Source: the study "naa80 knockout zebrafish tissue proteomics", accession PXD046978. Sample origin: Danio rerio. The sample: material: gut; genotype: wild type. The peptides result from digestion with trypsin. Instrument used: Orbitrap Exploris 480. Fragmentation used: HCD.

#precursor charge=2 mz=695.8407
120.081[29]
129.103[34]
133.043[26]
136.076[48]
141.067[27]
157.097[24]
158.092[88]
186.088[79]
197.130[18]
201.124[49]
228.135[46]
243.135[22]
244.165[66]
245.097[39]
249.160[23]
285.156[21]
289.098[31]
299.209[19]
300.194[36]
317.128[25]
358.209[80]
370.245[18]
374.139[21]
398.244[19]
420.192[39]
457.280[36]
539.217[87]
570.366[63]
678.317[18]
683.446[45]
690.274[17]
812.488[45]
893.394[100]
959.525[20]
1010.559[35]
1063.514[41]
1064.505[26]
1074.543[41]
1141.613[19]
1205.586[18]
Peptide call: NAMDM(+15.99)EIIVNPK
Conf.: 0.99
Modified residues: oxidation on M5 | Molecular formula: C58H99N15O20S2 | Error: +2.6 ppm | Cleavages seen: 9 of 11 | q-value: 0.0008 | Stretches of unproven order: N1-A2, P11-K12
Peak assignments:
- y2, 244.165
- y3, 358.209
- y4, 457.280
- y5, 570.366
- y6, 683.446
- y7, 812.488
- y8, 959.525
- y9, 1074.543
- y10, 1205.586
- b2, 186.088
- b3, 317.128
- y1-H2O, 129.103
- y9-CH4SO, 1010.559
- a2, 158.092